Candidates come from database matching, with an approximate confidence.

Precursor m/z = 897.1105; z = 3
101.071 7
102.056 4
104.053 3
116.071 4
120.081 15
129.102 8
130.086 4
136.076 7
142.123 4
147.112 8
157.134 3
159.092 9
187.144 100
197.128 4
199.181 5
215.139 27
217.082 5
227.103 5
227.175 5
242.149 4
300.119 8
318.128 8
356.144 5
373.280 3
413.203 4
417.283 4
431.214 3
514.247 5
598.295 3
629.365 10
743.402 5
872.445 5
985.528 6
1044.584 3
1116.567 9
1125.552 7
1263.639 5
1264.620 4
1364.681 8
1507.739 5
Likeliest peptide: unknown
Measured neutral mass: 2688.310 Da

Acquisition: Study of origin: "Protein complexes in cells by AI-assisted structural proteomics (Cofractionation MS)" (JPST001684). Derived from Bacillus subtilis subsp. subtilis str. 168. Sample details: strain: 168. Proteins were cut into peptides with trypsin. MS instrument: Q Exactive.